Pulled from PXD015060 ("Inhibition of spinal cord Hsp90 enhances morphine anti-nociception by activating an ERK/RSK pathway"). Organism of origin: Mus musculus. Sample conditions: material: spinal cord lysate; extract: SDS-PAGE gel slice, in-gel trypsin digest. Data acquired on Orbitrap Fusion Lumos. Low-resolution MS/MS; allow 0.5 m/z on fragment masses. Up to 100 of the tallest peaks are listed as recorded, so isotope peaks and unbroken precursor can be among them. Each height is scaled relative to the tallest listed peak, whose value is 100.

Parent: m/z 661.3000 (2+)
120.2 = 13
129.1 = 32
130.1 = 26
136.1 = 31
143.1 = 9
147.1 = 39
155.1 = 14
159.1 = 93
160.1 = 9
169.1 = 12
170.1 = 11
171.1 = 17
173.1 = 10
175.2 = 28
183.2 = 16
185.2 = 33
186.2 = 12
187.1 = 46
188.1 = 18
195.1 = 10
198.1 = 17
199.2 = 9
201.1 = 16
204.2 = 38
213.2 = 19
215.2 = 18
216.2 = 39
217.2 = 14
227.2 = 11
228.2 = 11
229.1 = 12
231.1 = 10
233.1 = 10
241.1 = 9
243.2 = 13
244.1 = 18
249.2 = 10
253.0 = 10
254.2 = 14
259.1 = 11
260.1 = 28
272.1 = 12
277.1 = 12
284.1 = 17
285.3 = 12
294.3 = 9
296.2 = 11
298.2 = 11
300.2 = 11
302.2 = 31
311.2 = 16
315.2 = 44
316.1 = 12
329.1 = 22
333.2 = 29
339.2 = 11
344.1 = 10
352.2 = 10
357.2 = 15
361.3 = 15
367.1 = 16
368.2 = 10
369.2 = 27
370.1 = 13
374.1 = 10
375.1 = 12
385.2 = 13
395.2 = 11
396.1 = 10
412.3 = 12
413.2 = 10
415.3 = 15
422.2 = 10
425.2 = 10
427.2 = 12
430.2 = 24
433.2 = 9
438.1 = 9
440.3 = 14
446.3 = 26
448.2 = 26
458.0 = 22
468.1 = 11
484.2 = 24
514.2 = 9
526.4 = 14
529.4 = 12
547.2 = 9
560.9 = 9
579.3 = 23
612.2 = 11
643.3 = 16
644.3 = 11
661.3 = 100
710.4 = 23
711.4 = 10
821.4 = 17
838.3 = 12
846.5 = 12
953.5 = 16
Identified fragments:
- y1, 147.1
- y2, 260.1
- y3, 361.3
- y4, 448.2
- y5, 579.3
- y6, 710.4
- y7, 838.3
- y8, 953.5
- b2, 183.2
- b3, 369.2
- b4, 484.2
- b5, 612.2
- y1-H2O, 129.1
- y2-NH3, 243.2
- y7-NH3, 821.4
- b3-NH3, 352.2
- a2, 155.1
- Imm-W, 159.1
- y6+i, 711.4
Best match: [Ammonia-loss]-QAWDQMMSTLK
Confidence in the match: 99%
Formula: C57H88N14O18S2
Precursor mass error: +0.9 ppm
Matched intensity: 25%
Bonds covered: 9 of 10
Protein match: Myb-binding protein 1A (Mybbp1a, Q7TPV4)
Location: 569-579
Protein's organism: Mus musculus
Measured neutral mass: 1320.585 Da